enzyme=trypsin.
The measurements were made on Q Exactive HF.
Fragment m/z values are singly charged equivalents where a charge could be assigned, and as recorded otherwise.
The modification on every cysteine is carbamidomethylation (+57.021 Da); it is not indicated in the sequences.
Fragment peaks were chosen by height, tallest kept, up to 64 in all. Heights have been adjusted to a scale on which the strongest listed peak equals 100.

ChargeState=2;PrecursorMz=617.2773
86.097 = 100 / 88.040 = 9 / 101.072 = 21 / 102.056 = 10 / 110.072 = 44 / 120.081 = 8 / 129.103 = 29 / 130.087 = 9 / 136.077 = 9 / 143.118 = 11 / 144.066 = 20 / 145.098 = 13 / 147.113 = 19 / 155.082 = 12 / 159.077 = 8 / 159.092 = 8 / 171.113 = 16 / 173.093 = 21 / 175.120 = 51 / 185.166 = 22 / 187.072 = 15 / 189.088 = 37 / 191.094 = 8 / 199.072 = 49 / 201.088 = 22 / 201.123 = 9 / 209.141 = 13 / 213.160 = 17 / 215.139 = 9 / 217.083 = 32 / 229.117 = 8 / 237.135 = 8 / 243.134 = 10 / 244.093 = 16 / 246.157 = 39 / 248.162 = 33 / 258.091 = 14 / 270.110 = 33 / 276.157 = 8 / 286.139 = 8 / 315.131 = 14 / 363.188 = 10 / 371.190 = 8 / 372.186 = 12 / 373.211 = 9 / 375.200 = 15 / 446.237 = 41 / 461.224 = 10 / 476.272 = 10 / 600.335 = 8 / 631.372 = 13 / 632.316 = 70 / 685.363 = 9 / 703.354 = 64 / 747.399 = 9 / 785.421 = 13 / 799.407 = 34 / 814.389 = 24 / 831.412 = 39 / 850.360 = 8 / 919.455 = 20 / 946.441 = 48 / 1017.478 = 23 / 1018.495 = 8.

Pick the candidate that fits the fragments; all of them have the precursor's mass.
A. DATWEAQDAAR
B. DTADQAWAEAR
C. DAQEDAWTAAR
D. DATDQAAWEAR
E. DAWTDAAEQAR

Choice B (DTADQAWAEAR). Ion types: b and y; matched: 4 for A, 10 for B, 4 for C, 8 for D and 3 for E.

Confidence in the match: confident
Ions assigned: 175.120 = y1, 246.157 = y2, 375.200 = y3, 446.237 = y4, 632.316 = y5, 703.354 = y6, 831.412 = y7, 946.441 = y8, 1017.478 = y9, 217.083 = b2, 814.389 = y7-NH3, 199.072 = b2-H2O, 270.110 = b3-H2O, 88.040 = a1, 189.088 = a2, 145.098 = TA-CO internal, 155.082 = TA-H2O internal, 159.077 = AD-CO internal, 173.093 = TA internal, 187.072 = AD internal, 201.088 = AE internal, 244.093 = DQ internal, 315.131 = ADQ internal, 101.072 = immonium Q, 102.056 = immonium E, 159.092 = immonium W